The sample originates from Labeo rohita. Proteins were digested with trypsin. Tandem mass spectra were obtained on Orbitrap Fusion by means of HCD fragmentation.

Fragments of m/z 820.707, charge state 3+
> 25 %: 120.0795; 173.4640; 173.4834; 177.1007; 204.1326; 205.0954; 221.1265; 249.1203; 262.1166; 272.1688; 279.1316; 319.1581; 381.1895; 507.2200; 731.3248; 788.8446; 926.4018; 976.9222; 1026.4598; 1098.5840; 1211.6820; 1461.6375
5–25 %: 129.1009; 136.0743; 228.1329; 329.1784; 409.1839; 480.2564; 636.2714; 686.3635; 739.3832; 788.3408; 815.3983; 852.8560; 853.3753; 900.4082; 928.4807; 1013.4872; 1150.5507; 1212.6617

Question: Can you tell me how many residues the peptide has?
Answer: A total of 23 residues.

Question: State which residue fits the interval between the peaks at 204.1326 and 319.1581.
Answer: Gap: 115.0255 | Match: asparagine (N) with deamidation | Residue mass: 115.0269

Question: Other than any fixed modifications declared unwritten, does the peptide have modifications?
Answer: Yes. Mods: deamidation on N21.

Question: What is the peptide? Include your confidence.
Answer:
#1 GFGFVTFENPDDAKDALEGMN[Deamidated]GK [0.99]

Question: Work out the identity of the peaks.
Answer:
mz,ion
177.1007,a(2)
120.0795,imm(F)
262.1166,b(3)
204.1326,y(2)
381.1895,a(4)
976.9222,y(18)++
205.0954,b(2)
319.1581,y(3)
507.2200,y(5)
926.4018,y(17)++
1461.6375,y(14)
731.3248,y(14)++
1026.4598,y(19)++
221.1265,int TF-CO
788.8446,y(15)++ 13C
249.1203,int TF
788.3408,y(15)++
852.8560,y(16)++
129.1009,y(1)-H2O
409.1839,b(4)

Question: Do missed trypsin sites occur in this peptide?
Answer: 1, after K14.